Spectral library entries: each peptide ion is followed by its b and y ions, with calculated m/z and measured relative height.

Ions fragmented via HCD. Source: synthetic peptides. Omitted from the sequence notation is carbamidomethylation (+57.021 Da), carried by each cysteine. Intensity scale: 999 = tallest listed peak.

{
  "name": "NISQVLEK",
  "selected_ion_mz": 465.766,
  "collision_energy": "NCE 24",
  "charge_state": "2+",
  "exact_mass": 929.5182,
  "msms": [[703.398, 999, "y6"], [228.134, 210, "b2"], [616.366, 60, "y5"], [389.239, 50, "y3"], [276.155, 40, "y2"], [315.166, 40, "b3"], [147.113, 30, "y1"], [408.745, 30, "y7^2"], [488.308, 30, "y4"], [816.483, 20, "y7"]]
}

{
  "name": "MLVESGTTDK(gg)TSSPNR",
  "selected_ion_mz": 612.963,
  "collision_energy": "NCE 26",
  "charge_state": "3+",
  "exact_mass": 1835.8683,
  "msms": [[796.879, 999, "y14^2"], [245.132, 460, "b2"], [747.345, 420, "y13^2"], [682.824, 380, "y12^2"], [560.279, 240, "y5"], [853.421, 200, "y15^2"], [661.326, 170, "y6"], [473.243, 150, "b4"], [639.308, 150, "y11^2"], [386.215, 140, "y3"], [344.200, 100, "b3"], [903.464, 60, "y7"], [1018.491, 50, "y8"], [1119.539, 50, "y9"], [452.236, 30, "y7^2"], [610.797, 30, "y10^2"], [1364.640, 30, "y12"], [718.344, 20, "b7"], [934.419, 20, "b9"], [1220.587, 20, "y10"], [175.119, 10, "y1"], [617.296, 10, "b6"], [1277.608, 10, "y11"]]
}

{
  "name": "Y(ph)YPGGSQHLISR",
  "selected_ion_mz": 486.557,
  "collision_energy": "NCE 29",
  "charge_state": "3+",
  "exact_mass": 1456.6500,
  "msms": [[526.286, 999, "y10^2"], [477.759, 240, "y9^2"], [488.319, 90, "y4"], [625.378, 90, "y5"], [375.235, 70, "y3"], [449.249, 70, "y8^2"], [954.512, 70, "y9"], [262.151, 60, "y2"], [175.119, 40, "y1"], [897.490, 30, "y8"], [313.193, 20, "y5^2"], [407.100, 20, "b2"], [753.437, 20, "y6"], [420.738, 10, "y7^2"], [607.817, 10, "y11^2"], [840.469, 10, "y7"]]
}

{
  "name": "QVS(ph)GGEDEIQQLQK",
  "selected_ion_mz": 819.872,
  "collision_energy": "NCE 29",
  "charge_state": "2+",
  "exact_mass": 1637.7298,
  "msms": [[644.373, 999, "y5"], [1001.526, 759, "y8"], [275.171, 609, "y2"], [516.314, 579, "y4"], [388.255, 569, "y3"], [147.113, 509, "y1"], [757.457, 500, "y6"], [228.134, 350, "b2"], [886.499, 350, "y7"], [1244.612, 260, "y11"], [1411.610, 250, "y12"], [1130.569, 210, "y9"], [1187.590, 180, "y10"], [395.133, 140, "b3"]]
}

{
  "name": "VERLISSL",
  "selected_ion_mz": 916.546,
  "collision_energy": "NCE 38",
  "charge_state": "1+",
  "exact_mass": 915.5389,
  "msms": [[385.219, 999, "b3"], [229.118, 914, "b2"], [688.435, 340, "y6"], [498.303, 276, "b4"], [785.452, 234, "b7"], [219.134, 128, "y2"], [698.420, 106, "b6"], [611.388, 85, "b5"], [306.166, 64, "y3"], [132.102, 42, "y1"]]
}

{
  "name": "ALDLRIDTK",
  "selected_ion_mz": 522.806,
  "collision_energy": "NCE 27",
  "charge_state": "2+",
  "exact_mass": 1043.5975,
  "msms": [[248.160, 999, "y2"], [797.452, 879, "b7"], [860.484, 160, "y7"], [373.232, 150, "y6^2"], [147.113, 80, "y1"], [185.128, 80, "b2"], [898.499, 80, "b8"], [300.155, 50, "b3"], [487.287, 50, "y8^2"], [430.745, 40, "y7^2"], [632.373, 40, "y5"], [745.457, 40, "y6"], [569.341, 20, "b5"], [449.753, 10, "b8^2"]]
}

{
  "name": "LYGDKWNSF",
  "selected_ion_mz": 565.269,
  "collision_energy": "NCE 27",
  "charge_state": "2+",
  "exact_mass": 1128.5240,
  "msms": [[853.384, 999, "y7"], [1016.447, 300, "y8"], [277.155, 270, "b2"], [166.086, 250, "y1"], [253.118, 190, "y2"], [877.420, 110, "b7"], [964.452, 90, "b8"], [508.727, 60, "y8^2"], [681.336, 50, "y5"], [796.362, 50, "y6"], [334.176, 30, "b3"], [553.241, 30, "y4"], [763.377, 30, "b6"], [367.161, 20, "y3"], [449.203, 20, "b4"]]
}

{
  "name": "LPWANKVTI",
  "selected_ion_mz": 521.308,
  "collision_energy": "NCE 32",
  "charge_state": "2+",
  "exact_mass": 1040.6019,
  "msms": [[464.766, 999, "y8^2"], [233.150, 360, "y2"], [831.472, 280, "y7"], [645.393, 250, "y6"], [211.144, 130, "b2"], [132.102, 100, "y1"], [455.761, 100, "b8^2"], [928.525, 100, "y8"], [809.467, 80, "b7"], [397.223, 70, "b3"], [710.398, 70, "b6"], [574.356, 60, "y5"], [416.240, 40, "y7^2"], [910.515, 40, "b8"]]
}

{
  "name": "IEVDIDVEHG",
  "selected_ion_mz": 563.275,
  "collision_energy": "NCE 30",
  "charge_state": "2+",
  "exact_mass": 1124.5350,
  "msms": [[243.134, 999, "b2"], [883.416, 739, "y8"], [784.347, 480, "y7"], [213.098, 400, "y2"], [669.320, 230, "y6"], [1012.458, 230, "y9"], [556.236, 220, "y5"], [342.141, 180, "y3"], [441.209, 90, "y4"], [457.229, 70, "b4"], [342.202, 50, "b3"]]
}

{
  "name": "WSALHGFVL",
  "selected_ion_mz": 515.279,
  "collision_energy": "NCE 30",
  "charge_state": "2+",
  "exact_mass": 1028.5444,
  "msms": [[132.102, 999, "y1"], [799.389, 789, "b7"], [843.472, 729, "y8"], [898.457, 619, "b8"], [231.170, 529, "y2"], [756.440, 360, "y7"], [400.198, 310, "b7^2"], [572.319, 300, "y5"], [274.119, 190, "b2"], [595.299, 190, "b5"], [652.320, 180, "b6"], [685.403, 110, "y6"], [326.664, 90, "b6^2"], [449.732, 70, "b8^2"], [345.156, 60, "b3"], [458.240, 40, "b4"]]
}

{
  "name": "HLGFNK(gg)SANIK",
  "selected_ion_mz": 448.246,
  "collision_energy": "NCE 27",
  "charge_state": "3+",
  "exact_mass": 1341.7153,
  "msms": [[532.309, 999, "y5"], [445.277, 360, "y4"], [251.150, 230, "b2"], [569.283, 190, "b5"], [455.240, 150, "b4"], [147.113, 130, "y1"], [406.214, 120, "b6^2"], [260.197, 90, "y2"], [387.727, 90, "y6^2"], [374.240, 80, "y3"], [774.447, 70, "y6"], [308.172, 50, "b3"], [444.749, 50, "y7^2"], [542.270, 50, "b9^2"], [546.793, 40, "y9^2"], [603.336, 30, "y10^2"], [266.658, 20, "y5^2"], [449.730, 20, "b7^2"], [518.283, 20, "y8^2"], [485.249, 10, "b8^2"], [598.812, 10, "b10^2"], [888.490, 10, "y7"], [969.490, 10, "b8"], [1083.533, 10, "b9"]]
}

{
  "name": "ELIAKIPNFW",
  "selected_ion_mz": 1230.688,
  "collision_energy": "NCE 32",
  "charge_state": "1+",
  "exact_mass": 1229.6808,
  "msms": [[668.434, 999, "b6"], [356.218, 400, "b3"], [243.134, 310, "b2"], [427.255, 310, "b4"], [563.261, 270, "y4"], [555.350, 210, "b5"], [676.345, 70, "y5"], [352.166, 60, "y2"], [804.440, 60, "y6"]]
}

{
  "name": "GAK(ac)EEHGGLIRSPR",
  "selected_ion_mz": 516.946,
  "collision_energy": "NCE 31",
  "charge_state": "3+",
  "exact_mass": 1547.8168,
  "msms": [[625.834, 999, "y11^2"], [561.312, 460, "y10^2"], [710.886, 410, "y12^2"], [496.791, 350, "y9^2"], [299.171, 170, "b3"], [428.262, 170, "y8^2"], [129.066, 60, "b2"], [399.751, 20, "y7^2"], [175.119, 10, "y1"], [359.204, 10, "y3"], [595.817, 10, "b11^2"]]
}